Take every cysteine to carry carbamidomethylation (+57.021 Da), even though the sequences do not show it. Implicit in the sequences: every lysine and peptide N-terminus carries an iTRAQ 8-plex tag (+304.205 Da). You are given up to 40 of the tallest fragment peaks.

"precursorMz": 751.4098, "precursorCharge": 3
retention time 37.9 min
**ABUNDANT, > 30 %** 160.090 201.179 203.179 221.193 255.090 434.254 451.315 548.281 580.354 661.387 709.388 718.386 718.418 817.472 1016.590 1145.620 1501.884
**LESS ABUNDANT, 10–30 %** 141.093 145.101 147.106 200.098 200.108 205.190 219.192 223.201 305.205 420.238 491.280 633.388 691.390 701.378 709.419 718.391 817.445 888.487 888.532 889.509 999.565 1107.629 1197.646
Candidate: ENLGVAQEIDGLEEK
Confidence: 99%
Elemental formula: C83[13C]14H162N24[15N]2O34
Theoretical neutral mass: 2251.2157 Da
Mass error: -3.6 ppm
Share of listed intensity explained: 44%
Backbone bonds with an ion: 7 of 14
Source protein: Coiled-coil domain-containing protein 167 (Ccdc167, Q9D162)
Residues: 7-21
Protein's organism: Mus musculus
Precursor neutral mass: 2251.208 Da
Order not fixed by the main ion series: N2-L3, A6-E8, I9-E13
Annotation:
451.315: y1
580.354: y2
1107.629: y7
718.386: y10(2+)
434.254: b1
661.387: b3
718.391: b4
817.472: b5
1145.620: b8
691.390: y3-H2O
709.388: y10-H2O(2+)
701.378: b4-NH3
633.388: a3

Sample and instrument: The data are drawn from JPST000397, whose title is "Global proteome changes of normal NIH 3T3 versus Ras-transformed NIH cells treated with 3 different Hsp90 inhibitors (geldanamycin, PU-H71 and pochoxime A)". The sample derives from Mus musculus. Sample conditions: material: cultured fibroblast cells; time: 24 h treatment; medium: DMEM with 10% fetal bovine serum; mixed in run: normal NIH-3T3 and Ras-transformed NIH-3T3 cells treated with vehicle (DMSO), geldanamycin, PU-H71 or pochoxime A. Proteins were subjected to digestion with trypsin. The data come from TripleTOF 5600.